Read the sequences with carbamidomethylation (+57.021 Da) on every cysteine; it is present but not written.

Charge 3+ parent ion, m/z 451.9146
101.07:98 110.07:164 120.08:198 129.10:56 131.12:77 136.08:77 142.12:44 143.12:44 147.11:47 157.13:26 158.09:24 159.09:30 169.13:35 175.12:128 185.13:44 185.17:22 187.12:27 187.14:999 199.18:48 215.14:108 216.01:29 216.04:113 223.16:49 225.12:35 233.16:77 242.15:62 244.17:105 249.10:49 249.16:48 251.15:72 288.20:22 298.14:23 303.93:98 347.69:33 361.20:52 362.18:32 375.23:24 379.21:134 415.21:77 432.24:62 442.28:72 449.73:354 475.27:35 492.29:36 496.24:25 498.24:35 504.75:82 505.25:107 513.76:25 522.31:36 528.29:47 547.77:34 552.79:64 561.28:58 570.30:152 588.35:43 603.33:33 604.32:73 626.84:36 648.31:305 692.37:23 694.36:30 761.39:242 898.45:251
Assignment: TILQHLSEAWR (prob. 0.99)
Mods: none
Calculated monoisotopic mass: 1352.7201 Da
Error: +1.4 ppm
Matched intensity: 65%
Cleavages seen: 10 of 10
Protein match: Pre-mRNA-processing-splicing factor 8 (Prpf8, Q99PV0)
Residues: 708-718
Protein's organism: Mus musculus
Explained peaks:
101.07 → imm. Q
110.07 → imm. H
158.09 → y1-NH3
159.09 → imm. W
175.12 → y1
187.14 → a2
215.14 → b2
223.16 → internal-HL-CO
242.15 → internal-LQ
251.15 → internal-HL
361.20 → y2
379.21 → internal-LQH
415.21 → y3-NH3
432.24 → y3
449.73 → y7^2
492.29 → internal-ILQH
504.75 → y8-H2O^2
505.25 → y8-NH3^2
513.76 → y8^2
561.28 → y4
570.30 → y9^2
626.84 → y10^2
648.31 → y5
761.39 → y6
898.45 → y7

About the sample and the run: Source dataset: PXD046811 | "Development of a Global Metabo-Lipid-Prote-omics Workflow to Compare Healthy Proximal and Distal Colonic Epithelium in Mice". The biological material was derived from Mus musculus. Sample details: genotype: wild type; health: healthy. Digestion of the proteins employed trypsin. Instrument: Q Exactive HF-X, HCD.